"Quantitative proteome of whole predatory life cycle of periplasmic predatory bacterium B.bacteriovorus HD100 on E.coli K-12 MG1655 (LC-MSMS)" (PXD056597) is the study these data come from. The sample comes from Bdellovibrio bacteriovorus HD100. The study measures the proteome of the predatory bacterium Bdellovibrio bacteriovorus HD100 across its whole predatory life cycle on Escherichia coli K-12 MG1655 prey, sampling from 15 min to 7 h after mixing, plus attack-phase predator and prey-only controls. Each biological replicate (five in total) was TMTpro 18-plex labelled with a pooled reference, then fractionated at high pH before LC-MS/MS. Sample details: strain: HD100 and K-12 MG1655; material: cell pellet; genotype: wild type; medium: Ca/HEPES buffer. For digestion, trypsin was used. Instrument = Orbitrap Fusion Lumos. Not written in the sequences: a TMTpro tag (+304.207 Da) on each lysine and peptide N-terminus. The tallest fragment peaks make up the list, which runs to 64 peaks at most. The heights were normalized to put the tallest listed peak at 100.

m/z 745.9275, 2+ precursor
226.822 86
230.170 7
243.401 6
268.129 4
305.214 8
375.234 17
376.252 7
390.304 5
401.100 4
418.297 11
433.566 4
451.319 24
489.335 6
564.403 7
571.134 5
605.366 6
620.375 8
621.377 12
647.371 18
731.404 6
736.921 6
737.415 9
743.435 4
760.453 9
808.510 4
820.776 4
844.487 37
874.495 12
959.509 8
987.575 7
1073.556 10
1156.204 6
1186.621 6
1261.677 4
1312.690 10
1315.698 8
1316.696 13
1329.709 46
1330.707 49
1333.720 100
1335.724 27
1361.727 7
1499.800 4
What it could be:
  LNDINLESIR	0.99
Monoisotopic mass: 1489.8425 Da | Error: -1.4 ppm | Backbone bonds with an ion: 7 of 9 | Species: Bdellovibrio bacteriovorus | Measured neutral mass: 1489.840 Da
Matched peaks: 844.487 -> y7 | 647.371 -> b3 | 375.234 -> y3 | 874.495 -> b5 | 418.297 -> b1 | 1073.556 -> y9 | 760.453 -> b4 | 737.415 -> p-NH3 2+ | 959.509 -> y8 | 305.214 -> tag ion | 987.575 -> b6 | 731.404 -> y6 | 1186.621 -> b8-NH3 | 736.921 -> p-H2O 2+ | 390.304 -> a1